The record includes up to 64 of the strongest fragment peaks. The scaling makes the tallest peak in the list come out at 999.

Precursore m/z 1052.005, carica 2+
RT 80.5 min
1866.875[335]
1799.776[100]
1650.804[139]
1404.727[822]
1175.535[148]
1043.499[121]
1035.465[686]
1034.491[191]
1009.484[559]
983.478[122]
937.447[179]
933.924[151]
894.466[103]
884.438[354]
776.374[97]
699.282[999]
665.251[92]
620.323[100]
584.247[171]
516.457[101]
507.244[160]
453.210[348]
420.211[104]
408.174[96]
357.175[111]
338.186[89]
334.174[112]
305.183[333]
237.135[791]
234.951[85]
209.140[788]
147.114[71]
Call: HVTDMDPEKISTELSDSAK
Confidence: firm, 99%
Alternatives: none in contention
Mods: none
Chemical formula: C87H143N23O35S
Calculated mass: 2101.9838 Da
Bonds covered: 12 of 18
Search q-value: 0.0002
Source protein: Arginine kinase 1 (NEMVEDRAFT_v1g79604, A7RER2)
Species: Nematostella vectensis
Measured neutral mass: 2101.995 Da
Marked peaks: 699.282 is b6 | 1404.727 is y13 | 237.135 is b2 | 209.140 is a2 | 1035.465 is b9-H2O | 453.210 is b4 | 1866.875 is y17 | 305.183 is y3 | 937.447 is y9 | 584.247 is b5 | 507.244 is y5 | 933.924 is y17++ | 1650.804 is y15 | 983.478 is y18++ | 1043.499 is prec-NH3++ | 420.211 is y4 | 620.323 is y6 | 338.186 is b3 | 147.114 is y1

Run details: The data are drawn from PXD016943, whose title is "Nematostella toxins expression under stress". Derived from Nematostella vectensis. Sample conditions: material: whole polyps (3 females pooled); strain: North Carolina population; treatment: control (20 °C, normal conditions). Protein digestion was performed with trypsin. Fragment spectra were generated by HCD and measured on Q Exactive.